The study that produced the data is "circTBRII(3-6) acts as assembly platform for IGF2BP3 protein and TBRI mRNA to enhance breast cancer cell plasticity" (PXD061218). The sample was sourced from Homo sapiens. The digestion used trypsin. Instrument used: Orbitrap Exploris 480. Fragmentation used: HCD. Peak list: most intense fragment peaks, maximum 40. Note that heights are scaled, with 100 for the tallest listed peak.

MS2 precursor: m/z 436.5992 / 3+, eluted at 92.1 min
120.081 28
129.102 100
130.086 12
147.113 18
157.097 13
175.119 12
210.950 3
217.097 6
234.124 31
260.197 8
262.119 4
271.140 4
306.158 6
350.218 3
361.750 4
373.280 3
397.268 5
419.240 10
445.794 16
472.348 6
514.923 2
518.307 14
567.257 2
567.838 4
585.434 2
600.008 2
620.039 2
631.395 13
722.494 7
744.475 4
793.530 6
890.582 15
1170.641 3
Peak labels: y1 +K = 147.113, y2 +I = 260.197, y3 +I = 373.280, y4 +V = 472.348, y5 +L = 585.434, y6 +H = 722.494, y6^2+ = 361.750, y7 +A = 793.530, y7^2+ = 397.268, y8 +P = 890.582, y8^2+ = 445.794, b2 +GV = 157.097, b3 +N = 271.140, y1-17 = 130.086, y10-17^2+ = 567.838, a2 = 129.102, int(NF-28) = 234.124, int(NF) = 262.119, int(PAH) = 306.158, int(HLV) = 350.218, int(PAHL) = 419.240, int(PAHLV) = 518.307, int(PAHLVI) = 631.395, Imm-F = 120.081
Putative peptide: GVNFPAHLVIIK
Estimated confidence: confident
Mods: none | Elemental formula: C63H102N16O14 | Theoretical neutral mass: 1306.7761 Da | Mass error: -0.3 ppm | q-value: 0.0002 | From protein: Activating signal cointegrator 1 complex subunit 3 (ASCC3, Q8N3C0) | Location: 1652-1663 | Precursor neutral mass: 1306.776 Da